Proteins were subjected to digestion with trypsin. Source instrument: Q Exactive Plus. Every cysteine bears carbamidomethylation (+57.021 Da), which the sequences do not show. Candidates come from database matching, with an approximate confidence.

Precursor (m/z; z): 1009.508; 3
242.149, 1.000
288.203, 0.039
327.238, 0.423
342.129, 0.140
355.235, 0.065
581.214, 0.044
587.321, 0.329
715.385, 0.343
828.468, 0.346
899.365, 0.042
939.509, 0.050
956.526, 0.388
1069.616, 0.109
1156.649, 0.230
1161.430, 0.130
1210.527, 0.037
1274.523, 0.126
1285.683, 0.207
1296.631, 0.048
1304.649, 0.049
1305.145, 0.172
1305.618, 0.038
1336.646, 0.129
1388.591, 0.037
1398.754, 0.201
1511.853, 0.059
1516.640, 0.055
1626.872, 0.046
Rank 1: LAGLPEDLFCHM(ox)DILESLQLQGNQLR
Confidence: firm, 99%
PTMs: oxidation on M12
Molecular formula: C131H212N36O42S2
Intensity explained: 85%
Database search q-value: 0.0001
Measured neutral mass: 3025.502 Da
Stretches of unproven order: L1-G3, P5-F9, C10-M12, L18-Q19, G22-Q24, L25-R26
Peak assignments: 242.149 is b3, 288.203 is y2, 327.238 is a4, 342.129 is int. PED, 355.235 is b4, 587.321 is y5, 715.385 is y6, 828.468 is y7, 939.509 is y8-17, 956.526 is b9, 1069.616 is y9, 1156.649 is y10, 1285.683 is y11, 1304.649 is y22-64(2+), 1336.646 is y22(2+), 1398.754 is y12, 1511.853 is y13, 1626.872 is y14